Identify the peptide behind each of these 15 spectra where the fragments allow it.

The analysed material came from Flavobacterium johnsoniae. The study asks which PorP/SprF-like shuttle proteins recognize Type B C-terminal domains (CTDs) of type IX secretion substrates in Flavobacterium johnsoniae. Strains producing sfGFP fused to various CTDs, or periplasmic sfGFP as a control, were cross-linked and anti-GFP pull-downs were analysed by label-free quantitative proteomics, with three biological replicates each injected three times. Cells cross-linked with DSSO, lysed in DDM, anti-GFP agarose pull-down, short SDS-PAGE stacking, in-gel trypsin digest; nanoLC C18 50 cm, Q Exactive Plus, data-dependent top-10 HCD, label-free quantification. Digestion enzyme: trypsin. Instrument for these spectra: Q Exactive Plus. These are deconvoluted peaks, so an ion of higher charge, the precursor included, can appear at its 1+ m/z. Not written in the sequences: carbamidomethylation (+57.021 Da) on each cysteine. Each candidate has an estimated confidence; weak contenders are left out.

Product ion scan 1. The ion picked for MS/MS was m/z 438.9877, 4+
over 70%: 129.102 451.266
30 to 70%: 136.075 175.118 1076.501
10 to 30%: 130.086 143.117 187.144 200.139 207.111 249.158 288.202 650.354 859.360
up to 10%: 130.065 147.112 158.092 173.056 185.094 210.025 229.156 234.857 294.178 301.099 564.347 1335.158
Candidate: AKEENFNKDILYLR - 90%
Precursor error: +0.6 ppm | Bond coverage: 6 of 13 | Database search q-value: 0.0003 | Precursor neutral mass: 1751.922 Da
Fragment matches:
136.08,immonium Y
158.09,y1-NH3
175.12,y1
200.14,b2
288.20,y2
451.27,y3
564.35,y4
1076.50,b9

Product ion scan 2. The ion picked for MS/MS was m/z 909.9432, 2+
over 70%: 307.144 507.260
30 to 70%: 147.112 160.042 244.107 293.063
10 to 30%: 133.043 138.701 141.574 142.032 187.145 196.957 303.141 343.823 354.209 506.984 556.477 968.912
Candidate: GWNQDNKNEIISLCK - 90%
Precursor error: -0.7 ppm | Bond coverage: 4 of 14 | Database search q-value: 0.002 | Precursor neutral mass: 1817.872 Da
Fragment matches:
133.04,immonium C(cam)
147.11,y1
244.11,b2
307.14,y2
507.26,y4

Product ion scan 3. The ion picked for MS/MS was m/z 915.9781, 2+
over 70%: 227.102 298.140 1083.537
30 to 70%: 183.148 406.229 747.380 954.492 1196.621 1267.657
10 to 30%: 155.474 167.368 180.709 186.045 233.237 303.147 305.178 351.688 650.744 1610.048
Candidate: [Gln->pyro-Glu]-QLLPEAIESQYAVTSAK - 90%
Precursor error: +0.3 ppm | Bond coverage: 6 of 16 | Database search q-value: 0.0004 | Precursor neutral mass: 1829.942 Da
Fragment matches:
227.10,internal-PE
298.14,internal-PEA
406.23,y4
747.38,y14(2+)
954.49,y9
1083.54,y10
1196.62,y11
1267.66,y12

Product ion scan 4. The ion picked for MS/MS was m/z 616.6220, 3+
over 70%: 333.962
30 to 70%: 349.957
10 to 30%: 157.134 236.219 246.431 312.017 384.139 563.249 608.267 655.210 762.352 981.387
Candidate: RSFDGAQYSSGSGVSSQK - 60%
Precursor neutral mass: 1846.844 Da
Fragment matches:
563.25,b5
762.35,b7

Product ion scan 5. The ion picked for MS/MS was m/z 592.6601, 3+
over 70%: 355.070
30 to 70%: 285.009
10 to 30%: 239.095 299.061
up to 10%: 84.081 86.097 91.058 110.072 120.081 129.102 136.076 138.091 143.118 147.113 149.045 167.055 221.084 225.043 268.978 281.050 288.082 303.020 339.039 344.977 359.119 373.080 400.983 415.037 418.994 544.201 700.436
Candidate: VKGADTFNALTIAGVGNK - 60%
Precursor neutral mass: 1774.958 Da
Fragment matches:
84.08,immonium K-NH3
86.10,immonium L/I
120.08,immonium F
129.10,y1-H2O
147.11,y1

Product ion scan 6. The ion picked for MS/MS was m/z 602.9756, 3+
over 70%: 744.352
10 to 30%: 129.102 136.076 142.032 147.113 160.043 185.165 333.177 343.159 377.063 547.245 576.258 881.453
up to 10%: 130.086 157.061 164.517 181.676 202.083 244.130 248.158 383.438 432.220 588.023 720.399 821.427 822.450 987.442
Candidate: VLDKTYTIEPAQDGEK - 90%
Precursor error: +0.1 ppm | Bond coverage: 6 of 15 | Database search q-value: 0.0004 | Precursor neutral mass: 1805.905 Da
Fragment matches:
129.10,y1-H2O
130.09,y1-NH3
136.08,immonium Y
147.11,y1
185.17,a2
244.13,internal-DK
333.18,y3
576.26,y5
720.40,b6
744.35,y7
821.43,b7

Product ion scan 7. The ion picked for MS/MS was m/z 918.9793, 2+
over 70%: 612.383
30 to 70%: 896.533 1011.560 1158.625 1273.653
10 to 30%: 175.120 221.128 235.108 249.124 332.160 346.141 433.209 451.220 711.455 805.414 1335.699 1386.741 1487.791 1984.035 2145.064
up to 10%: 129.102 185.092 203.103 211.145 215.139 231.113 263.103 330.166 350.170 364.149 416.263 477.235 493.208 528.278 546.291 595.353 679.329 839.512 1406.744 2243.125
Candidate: TTFTLDFDGQVPVQIR - 99%
Precursor error: +1.2 ppm | Bond coverage: 12 of 15 | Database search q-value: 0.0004 | Precursor neutral mass: 1835.944 Da
Fragment matches:
175.12,y1
185.09,b2-H2O
203.10,b2
215.14,internal-TL
221.13,internal-TF-CO
231.11,internal-TF-H2O
235.11,internal-DF-CO
249.12,internal-TF
263.10,internal-DF
330.17,internal-TLD
332.16,b3-H2O
350.17,b3
416.26,y3
433.21,b4-H2O
451.22,b4
477.24,internal-FTLD
546.29,b5-H2O
595.35,y5-NH3
612.38,y5
679.33,b6
711.46,y6
839.51,y7
896.53,y8
1011.56,y9
1158.63,y10
1273.65,y11
1386.74,y12
1487.79,y13

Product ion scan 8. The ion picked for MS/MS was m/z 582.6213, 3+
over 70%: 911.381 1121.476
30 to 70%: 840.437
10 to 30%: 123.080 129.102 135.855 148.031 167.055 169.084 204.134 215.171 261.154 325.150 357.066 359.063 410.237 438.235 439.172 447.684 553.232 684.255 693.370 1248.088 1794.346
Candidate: ESGIDFSAVFNQYLR - 60%
Precursor neutral mass: 1744.842 Da
Fragment matches:
693.37,y5
840.44,y6

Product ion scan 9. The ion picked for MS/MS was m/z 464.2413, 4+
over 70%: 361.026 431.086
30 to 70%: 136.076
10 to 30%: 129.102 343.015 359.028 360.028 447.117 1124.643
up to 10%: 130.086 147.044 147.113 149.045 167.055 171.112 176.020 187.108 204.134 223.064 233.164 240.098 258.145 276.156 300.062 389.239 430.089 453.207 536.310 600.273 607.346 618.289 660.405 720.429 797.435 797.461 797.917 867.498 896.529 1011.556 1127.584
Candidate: YPTTGHSDKFIAFIEK - 90%
Precursor error: +0.1 ppm | Bond coverage: 7 of 15 | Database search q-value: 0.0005 | Precursor neutral mass: 1852.936 Da
Fragment matches:
129.10,y1-H2O
130.09,y1-NH3
136.08,immonium Y
147.11,y1
258.15,y2-H2O
276.16,y2
389.24,y3
536.31,y4
607.35,y5
720.43,y6
867.50,y7

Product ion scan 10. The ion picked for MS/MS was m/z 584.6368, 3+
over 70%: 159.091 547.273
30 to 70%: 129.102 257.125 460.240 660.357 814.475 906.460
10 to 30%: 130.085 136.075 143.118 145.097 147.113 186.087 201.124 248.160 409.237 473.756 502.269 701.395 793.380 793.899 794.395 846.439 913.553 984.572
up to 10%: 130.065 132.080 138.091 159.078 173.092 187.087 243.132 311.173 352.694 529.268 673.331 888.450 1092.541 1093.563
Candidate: KTGNTFSGLWISPDTK - 99%
Precursor error: -0.2 ppm | Bond coverage: 8 of 15 | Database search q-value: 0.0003 | Precursor neutral mass: 1750.889 Da
Fragment matches:
129.10,y1-H2O
130.09,y1-NH3
147.11,y1
159.08,internal-TG
159.09,immonium W
173.09,y3-H2O(2+)
201.12,internal-IS
248.16,y2
460.24,y4
502.27,b5
529.27,y5-H2O
547.27,y5
660.36,y6
793.38,b8
794.40,b15-H2O(2+)
846.44,y7
888.45,b9-H2O
906.46,b9
1092.54,b10

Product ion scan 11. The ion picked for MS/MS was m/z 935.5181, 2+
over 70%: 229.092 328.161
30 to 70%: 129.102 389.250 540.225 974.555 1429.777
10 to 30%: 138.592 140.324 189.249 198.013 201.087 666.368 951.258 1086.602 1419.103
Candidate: NNVLTQNIIIGAEELTK - 60%
Precursor neutral mass: 1869.022 Da
Fragment matches:
129.10,y1-H2O
229.09,b2
328.16,b3
1429.78,y13

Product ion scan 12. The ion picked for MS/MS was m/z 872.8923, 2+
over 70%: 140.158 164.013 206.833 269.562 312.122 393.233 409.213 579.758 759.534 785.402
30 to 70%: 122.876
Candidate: TDDQAKADDGFATAYR - 60%
Precursor neutral mass: 1743.770 Da
Fragment matches:
409.21,y3
785.40,y7

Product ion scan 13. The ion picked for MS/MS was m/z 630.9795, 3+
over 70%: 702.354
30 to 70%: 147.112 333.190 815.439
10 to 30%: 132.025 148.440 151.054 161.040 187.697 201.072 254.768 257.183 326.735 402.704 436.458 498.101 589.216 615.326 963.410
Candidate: NDFTQIDELISGGPAWK - 90%
Precursor error: +0.4 ppm | Bond coverage: 6 of 16 | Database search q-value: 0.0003 | Precursor neutral mass: 1889.917 Da
Fragment matches:
147.11,y1
333.19,y2
589.22,b5-NH3
615.33,y6
702.35,y7
815.44,y8
963.41,b8

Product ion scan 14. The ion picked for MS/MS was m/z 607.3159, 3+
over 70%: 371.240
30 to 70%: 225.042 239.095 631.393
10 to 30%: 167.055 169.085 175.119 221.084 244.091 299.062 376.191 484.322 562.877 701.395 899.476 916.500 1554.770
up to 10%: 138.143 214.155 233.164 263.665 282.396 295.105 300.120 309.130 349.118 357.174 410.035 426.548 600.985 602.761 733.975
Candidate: ESFLDQLANGNFIPVR - 90%
Precursor error: -0.3 ppm | Bond coverage: 5 of 15 | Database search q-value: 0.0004 | Precursor neutral mass: 1818.926 Da
Fragment matches:
175.12,y1
357.17,internal-LDQ
371.24,y3
484.32,y4
631.39,y5
899.48,y8-NH3
916.50,y8

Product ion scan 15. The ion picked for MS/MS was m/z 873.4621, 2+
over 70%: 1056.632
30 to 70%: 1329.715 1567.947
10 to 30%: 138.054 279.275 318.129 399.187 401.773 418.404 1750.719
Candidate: SETVSADPEIVELTKK - 60%
Precursor neutral mass: 1744.910 Da
Fragment matches:
318.13,b3
399.19,b4-H2O
1056.63,y9
1329.72,y12